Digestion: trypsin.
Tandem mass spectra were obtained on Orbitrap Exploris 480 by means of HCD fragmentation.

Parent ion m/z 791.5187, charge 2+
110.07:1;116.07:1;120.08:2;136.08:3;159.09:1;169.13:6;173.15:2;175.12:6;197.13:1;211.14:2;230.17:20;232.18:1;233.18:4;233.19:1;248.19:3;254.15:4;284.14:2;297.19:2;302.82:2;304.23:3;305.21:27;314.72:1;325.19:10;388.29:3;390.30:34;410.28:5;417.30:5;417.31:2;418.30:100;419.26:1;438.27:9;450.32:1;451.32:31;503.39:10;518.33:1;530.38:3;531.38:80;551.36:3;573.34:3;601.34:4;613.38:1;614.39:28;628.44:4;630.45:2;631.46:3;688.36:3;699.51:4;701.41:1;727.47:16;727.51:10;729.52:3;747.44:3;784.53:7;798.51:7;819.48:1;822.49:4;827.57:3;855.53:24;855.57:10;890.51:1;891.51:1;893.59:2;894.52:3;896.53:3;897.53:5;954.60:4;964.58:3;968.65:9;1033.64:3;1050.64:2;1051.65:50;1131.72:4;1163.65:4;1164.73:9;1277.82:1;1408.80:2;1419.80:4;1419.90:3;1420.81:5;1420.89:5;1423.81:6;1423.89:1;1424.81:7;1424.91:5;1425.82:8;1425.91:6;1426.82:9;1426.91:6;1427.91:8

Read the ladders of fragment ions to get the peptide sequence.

Precursor: m/z 791.5187; charge: 2+; neutral mass: 1581.023 Da.

Reading from the C-terminal end, the y series starts at water plus a proton (19.018):
y1 451.32: +432.30 = K(+304.21)
y2 614.39: +163.07 = Y
y3 727.47: +113.08 = L/I
y4 798.51: +71.04 = A
y5 855.53: +57.02 = G
y6 954.60: +99.07 = V
y7 1051.65: +97.05 = P
y8 1164.73: +113.08 = L/I
Intact peptide (MH+) less the final y ion: 417.30 = L/I with the terminal +304.21

Here is the b series, read from the N-terminus and starting from a proton (1.007):
b1 418.30: +417.29 = L/I with the terminal +304.21
b2 531.38: +113.08 = L/I
b3 628.44: +97.06 = P
b4 727.51: +99.07 = V
b5 784.53: +57.02 = G
b6 855.57: +71.04 = A
b7 968.65: +113.08 = L/I
b8 1131.72: +163.07 = Y
The whole peptide (MH+ - H2O) lies 432.30 above the last b ion, matching K(+304.21)

The matched peptide is [TMTpro]-LLPVGALYK[TMTpro], calculated mass 1581.015 Da. The mass differences alone cannot distinguish L from I.

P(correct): 0.99
Annotation:
* 136.08 = imm(Y)
* 169.13 = int(PV-CO)
* 197.13 = int(PV)
* 211.14 = int(LP)
* 254.15 = int(PVG)
* 305.21 = cleaved tag
* 325.19 = int(PVGA)
* 390.30 = a1+
* 418.30 = b1+
* 438.27 = int(PVGAL)
* 451.32 = y1+
* 503.39 = a2+
* 531.38 = b2+
* 601.34 = int(PVGALY)
* 614.39 = y2+
* 628.44 = b3+
* 699.51 = a4+
* 727.47 = y3+
* 727.51 = b4+
* 784.53 = b5+
* 798.51 = y4+
* 827.57 = a6+
* 855.53 = y5+
* 855.57 = b6+
* 954.60 = y6+
* 968.65 = b7+
* 1051.65 = y7+
* 1131.72 = b8+
* 1164.73 = y8+